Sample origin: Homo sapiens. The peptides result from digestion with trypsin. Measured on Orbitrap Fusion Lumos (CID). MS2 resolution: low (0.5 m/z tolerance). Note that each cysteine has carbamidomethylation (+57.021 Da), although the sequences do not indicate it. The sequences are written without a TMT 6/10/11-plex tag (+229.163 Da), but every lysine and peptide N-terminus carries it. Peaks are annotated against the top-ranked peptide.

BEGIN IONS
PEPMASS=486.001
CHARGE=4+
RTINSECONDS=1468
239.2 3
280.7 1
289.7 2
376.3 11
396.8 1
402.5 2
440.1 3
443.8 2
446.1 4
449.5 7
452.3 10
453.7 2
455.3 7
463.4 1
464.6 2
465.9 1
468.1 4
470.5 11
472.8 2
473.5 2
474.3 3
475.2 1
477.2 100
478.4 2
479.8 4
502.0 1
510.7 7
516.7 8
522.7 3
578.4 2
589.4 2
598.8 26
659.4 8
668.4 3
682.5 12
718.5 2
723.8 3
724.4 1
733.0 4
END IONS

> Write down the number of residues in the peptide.
Its length is 13 residues.

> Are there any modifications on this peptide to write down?
The answer is no.

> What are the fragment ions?
477.2 y2 | 682.5 b10^2+ | 376.3 y1 | 733.0 b11^2+ | 239.2 y2^2+ | 440.1 y6^2+ | 578.4 y3 | 718.5 b4 | 289.7 y3^2+

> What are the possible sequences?
1. QMNDAHHGGWTTK (0.98)

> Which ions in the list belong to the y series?
y1, y2, y3 and y6.

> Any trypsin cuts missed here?
No.

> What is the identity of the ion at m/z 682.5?
At m/z 682.5: b10^2+, corresponding to the first 10 residues (QMNDAHHGGW), charge 2+.

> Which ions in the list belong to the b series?
b4, b10 and b11.